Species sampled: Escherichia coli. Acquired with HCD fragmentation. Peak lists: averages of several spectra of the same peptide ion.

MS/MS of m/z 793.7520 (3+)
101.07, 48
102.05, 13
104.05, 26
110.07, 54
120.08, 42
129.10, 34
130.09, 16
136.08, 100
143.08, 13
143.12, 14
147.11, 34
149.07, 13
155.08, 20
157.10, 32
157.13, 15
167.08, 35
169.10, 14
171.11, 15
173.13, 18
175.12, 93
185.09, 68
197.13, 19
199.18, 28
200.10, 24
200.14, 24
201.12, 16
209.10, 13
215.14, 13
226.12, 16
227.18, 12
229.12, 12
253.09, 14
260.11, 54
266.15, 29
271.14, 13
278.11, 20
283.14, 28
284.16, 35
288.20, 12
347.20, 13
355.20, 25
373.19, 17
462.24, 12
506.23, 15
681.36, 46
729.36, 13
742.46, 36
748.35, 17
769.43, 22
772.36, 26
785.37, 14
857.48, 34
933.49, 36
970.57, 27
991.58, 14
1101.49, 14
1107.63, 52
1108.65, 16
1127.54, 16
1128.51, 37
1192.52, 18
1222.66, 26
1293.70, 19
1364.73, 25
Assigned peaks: 175.12 -> y1 +R, 288.20 -> y2 +I, 742.46 -> y6, 857.48 -> y7 +D, 970.57 -> y8 +I, 1107.63 -> y9 +H, 1222.66 -> y10 +N(deam), 1364.73 -> y12 +AA, 185.09 -> b2 +PS, 284.16 -> b3 +V, 355.20 -> b4 +A, 167.08 -> b2-H2O, 266.15 -> b3-H2O, 157.10 -> a2, 143.08 -> int. AA, 143.12 -> int. VA-CO, 171.11 -> int. VA, 199.18 -> int. II-CO, 200.10 -> int. AQ, 201.12 -> int. ID-CO, 227.18 -> int. II, 229.12 -> int. ID, 253.09 -> int. N(deam)H, 271.14 -> int. AAQ, 278.11 -> int. YN, 462.24 -> int. YNIA, 101.07 -> immonium Q, 110.07 -> immonium H, 136.08 -> immonium Y, 1108.65 -> y9 13C
Assignment: PSVAAAQYNIAAN(deam)HIDNVQIIR
Certainty: 0.99
Chemical formula: C104H167N31O33
Backbone bonds with an ion: 11 of 21
Residues whose order the peaks leave open: P1-S2, A5-I10, N17-I20